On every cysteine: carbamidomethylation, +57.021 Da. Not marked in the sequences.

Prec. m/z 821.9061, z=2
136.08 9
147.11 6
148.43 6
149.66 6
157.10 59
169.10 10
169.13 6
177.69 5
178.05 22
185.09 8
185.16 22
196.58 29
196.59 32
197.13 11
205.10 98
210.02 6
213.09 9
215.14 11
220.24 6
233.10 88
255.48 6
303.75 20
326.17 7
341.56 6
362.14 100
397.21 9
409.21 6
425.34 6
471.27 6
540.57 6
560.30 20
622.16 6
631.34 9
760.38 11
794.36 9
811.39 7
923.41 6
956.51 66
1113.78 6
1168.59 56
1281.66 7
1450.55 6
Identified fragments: 147.11: y1 | 169.13: int PV-CO | 185.09: int PD-CO | 197.13: int PV | 205.10: a2 | 213.09: int PD | 233.10: b2 | 326.17: int IPD | 362.14: b3 | 397.21: int PVEA | 409.21: int PDPV | 560.30: y5 | 631.34: y6 | 760.38: y7 | 956.51: y9 | 1168.59: y11 | 1281.66: y12
Call: TMEIPDPVEAGQEVK
Est. probability: 0.99
PTMs: none
Elemental formula: C70H115N17O26S
Theoretical neutral mass: 1641.7920 Da
Error: +3.4 ppm
Matched intensity: 62%
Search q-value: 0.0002
Protein: Protein-glutamine gamma-glutamyltransferase 2 (TGM2, A0A9L0SHK9)
Organism: Equus caballus
Neutral mass: 1641.798 Da
Order not fixed by the main ion series: T1-M2, P5-D6, P7-V8, G11-V14

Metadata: The sample was sourced from Equus caballus. Recorded for this sample: material: dental pulp of cheek tooth; extract: guanidine hydrochloride extract. The peptides result from digestion with trypsin. Source instrument: Q Exactive HF.